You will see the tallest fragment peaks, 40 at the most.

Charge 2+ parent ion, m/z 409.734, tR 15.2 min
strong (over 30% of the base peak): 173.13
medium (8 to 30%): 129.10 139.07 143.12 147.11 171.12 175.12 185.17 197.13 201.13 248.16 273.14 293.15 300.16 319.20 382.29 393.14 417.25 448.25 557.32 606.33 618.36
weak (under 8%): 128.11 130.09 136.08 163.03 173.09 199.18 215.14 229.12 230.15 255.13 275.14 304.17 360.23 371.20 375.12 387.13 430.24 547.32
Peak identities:
* 147.11 = y(1) +K
* 248.16 = y(2) +T
* 319.20 = y(3) +A
* 448.25 = y(4) +E
* 547.32 = y(5) +V
* 618.36 = y(6) +A
* 201.13 = b(2) +TV
* 129.10 = y(1)-H2O
* 130.09 = y(1)-NH3
* 230.15 = y(2)-H2O
* 430.24 = y(4)-H2O
* 173.13 = a(2)
* 143.12 = int. VA-CO
* 171.12 = int. VA
* 173.09 = int. AT
* 229.12 = int. VE
* 300.16 = int. AVE
* 371.20 = int. AVEA
Matches: {"TVAVEATK": "almost certain"}
Mods: none
Theoretical neutral mass: 817.4545 Da
Intensity explained: 58%
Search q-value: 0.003
Observed mass: 817.453 Da
Order taken from the database: T1-V2

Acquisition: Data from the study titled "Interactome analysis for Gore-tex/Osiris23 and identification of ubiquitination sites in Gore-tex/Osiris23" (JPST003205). Sample source (organism): Drosophila melanogaster. Recorded for this sample: strain: Schneider 2 (S2) cells; material: cultured cells; medium: Sf-900II serum-free medium. Digestion of the proteins employed trypsin.